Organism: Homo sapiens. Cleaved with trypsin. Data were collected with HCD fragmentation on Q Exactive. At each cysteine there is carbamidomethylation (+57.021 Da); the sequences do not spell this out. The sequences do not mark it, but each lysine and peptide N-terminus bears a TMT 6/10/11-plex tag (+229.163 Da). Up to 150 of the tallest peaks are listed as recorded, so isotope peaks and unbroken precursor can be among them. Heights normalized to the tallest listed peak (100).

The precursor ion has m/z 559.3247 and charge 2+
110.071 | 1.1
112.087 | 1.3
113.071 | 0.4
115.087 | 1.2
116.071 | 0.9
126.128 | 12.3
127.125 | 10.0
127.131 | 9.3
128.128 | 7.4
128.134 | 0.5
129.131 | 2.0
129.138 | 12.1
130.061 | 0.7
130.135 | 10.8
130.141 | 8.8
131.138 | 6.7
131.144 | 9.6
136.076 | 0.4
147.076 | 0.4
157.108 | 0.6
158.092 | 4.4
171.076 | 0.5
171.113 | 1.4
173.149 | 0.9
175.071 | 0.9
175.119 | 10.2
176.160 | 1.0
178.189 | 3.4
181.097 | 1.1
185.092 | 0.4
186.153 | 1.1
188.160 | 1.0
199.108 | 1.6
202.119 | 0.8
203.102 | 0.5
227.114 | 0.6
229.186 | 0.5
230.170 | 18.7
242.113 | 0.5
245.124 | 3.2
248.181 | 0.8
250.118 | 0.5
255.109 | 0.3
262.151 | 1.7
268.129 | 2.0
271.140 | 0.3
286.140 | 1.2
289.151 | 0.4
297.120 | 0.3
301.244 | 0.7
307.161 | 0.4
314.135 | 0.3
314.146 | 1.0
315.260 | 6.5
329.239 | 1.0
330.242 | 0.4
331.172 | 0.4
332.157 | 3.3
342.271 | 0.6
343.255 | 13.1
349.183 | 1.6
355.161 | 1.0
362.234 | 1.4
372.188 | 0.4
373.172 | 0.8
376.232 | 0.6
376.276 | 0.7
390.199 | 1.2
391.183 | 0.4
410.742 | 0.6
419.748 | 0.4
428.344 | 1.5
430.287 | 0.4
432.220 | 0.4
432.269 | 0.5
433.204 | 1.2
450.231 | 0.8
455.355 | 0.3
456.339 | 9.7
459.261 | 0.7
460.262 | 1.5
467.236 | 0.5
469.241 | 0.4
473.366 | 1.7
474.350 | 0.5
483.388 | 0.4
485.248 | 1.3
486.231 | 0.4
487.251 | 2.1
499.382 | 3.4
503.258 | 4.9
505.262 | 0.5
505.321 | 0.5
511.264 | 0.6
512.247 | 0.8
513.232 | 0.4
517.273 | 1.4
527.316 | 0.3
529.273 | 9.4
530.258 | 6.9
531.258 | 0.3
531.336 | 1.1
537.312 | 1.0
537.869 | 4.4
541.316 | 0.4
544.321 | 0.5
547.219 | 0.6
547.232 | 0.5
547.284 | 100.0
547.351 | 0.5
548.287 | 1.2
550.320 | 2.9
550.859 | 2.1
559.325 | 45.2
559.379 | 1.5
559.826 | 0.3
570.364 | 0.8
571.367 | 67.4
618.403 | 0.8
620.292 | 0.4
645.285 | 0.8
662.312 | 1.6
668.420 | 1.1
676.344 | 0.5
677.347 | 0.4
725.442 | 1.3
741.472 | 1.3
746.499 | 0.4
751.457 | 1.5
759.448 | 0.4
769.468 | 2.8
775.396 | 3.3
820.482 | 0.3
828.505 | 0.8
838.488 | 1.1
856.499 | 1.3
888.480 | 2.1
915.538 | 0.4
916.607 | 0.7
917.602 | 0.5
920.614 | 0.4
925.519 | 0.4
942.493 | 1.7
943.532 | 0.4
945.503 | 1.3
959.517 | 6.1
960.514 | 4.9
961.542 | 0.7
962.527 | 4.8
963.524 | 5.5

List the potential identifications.
LLDPTSSR (0.99)

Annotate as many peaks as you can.
m/z 112.087: immonium R-NH3
m/z 126.128: reporter ion
m/z 127.125: reporter ion
m/z 127.131: reporter ion
m/z 128.128: reporter ion
m/z 128.134: reporter ion
m/z 129.131: reporter ion
m/z 129.138: reporter ion
m/z 130.135: reporter ion
m/z 130.141: reporter ion
m/z 131.138: reporter ion
m/z 131.144: reporter ion
m/z 147.076: internal SS-CO
m/z 157.108: y1-H2O
m/z 158.092: y1-NH3
m/z 171.113: internal PT-CO
m/z 175.071: internal SS
m/z 175.119: y1
m/z 181.097: internal PT-H2O
m/z 199.108: internal PT
m/z 230.170: cleaved tag
m/z 245.124: y2-NH3
m/z 262.151: y2
m/z 268.129: internal PTS-H2O
m/z 286.140: internal PTS
m/z 314.135: internal DPT
m/z 315.260: a1
m/z 331.172: y3-H2O
m/z 332.157: y3-NH3
m/z 343.255: b1
m/z 349.183: y3
m/z 373.172: internal PTSS
m/z 428.344: a2
m/z 432.220: y4-H2O
m/z 433.204: y4-NH3
m/z 450.231: y4
m/z 456.339: b2
m/z 529.273: y5-H2O
m/z 530.258: y5-NH3
m/z 531.258: y5-NH3 13C
m/z 547.284: y5
m/z 548.287: y5 13C
m/z 550.320: precursor-H2O(2+)
m/z 559.325: precursor(2+)
m/z 559.826: precursor(2+) 13C
m/z 571.367: b3
m/z 645.285: y6-NH3
m/z 662.312: y6
m/z 668.420: b4
m/z 741.472: a5
m/z 751.457: b5-H2O
m/z 769.468: b5
m/z 775.396: y7
m/z 828.505: a6
m/z 838.488: b6-H2O
m/z 856.499: b6
m/z 915.538: a7
m/z 925.519: b7-H2O
m/z 943.532: b7

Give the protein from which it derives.
Mannosyl-oligosaccharide glucosidase (MOGS, Q13724), residues 701 to 708.